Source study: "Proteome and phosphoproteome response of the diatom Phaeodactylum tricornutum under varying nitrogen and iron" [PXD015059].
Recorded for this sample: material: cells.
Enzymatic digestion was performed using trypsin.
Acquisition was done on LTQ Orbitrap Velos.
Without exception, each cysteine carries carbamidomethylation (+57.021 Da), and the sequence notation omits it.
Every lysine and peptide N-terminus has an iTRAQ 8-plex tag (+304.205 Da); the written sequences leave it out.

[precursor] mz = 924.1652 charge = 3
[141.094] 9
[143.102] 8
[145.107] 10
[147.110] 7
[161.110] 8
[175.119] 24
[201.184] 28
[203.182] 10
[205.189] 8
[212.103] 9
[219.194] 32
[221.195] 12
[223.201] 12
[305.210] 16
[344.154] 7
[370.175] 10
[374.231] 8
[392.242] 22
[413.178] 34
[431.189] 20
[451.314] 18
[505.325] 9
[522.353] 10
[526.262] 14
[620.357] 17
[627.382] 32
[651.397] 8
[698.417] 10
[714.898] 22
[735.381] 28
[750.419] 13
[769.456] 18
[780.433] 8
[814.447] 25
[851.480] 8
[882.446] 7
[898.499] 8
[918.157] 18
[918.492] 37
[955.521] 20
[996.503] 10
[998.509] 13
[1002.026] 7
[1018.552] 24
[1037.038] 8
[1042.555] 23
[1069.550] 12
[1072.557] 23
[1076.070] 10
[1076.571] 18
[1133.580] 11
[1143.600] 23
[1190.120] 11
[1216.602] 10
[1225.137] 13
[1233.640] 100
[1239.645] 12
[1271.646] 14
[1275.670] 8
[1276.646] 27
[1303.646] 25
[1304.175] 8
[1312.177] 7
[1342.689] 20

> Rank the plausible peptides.
SIDDFNKAQTSGEAAPILER (99%)

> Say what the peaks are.
175.119	y1+
305.210	whole tag
392.242	b1+
505.325	b2+
620.357	b3+
627.382	y5+
698.417	y6+
714.898	b7++
735.381	b4+
750.419	b8++
769.456	y7+
814.447	b9++
882.446	b5+
898.499	y8+
918.157	precursor-H2O+++
918.492	precursor-NH3+++
955.521	y9+
996.503	b6+
1018.552	y16++
1037.038	b14++
1042.555	y10+
1072.557	b15++
1076.070	y17++
1076.571	y17++ 13C
1133.580	y18++
1143.600	y11+
1190.120	y19++
1271.646	y12+
1342.689	y13+

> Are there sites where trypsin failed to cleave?
1 found, after K7.

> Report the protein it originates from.
CHORD domain-containing protein (PTTT1_LOCUS38897, A0A8J9TTU7), residues 219 to 238.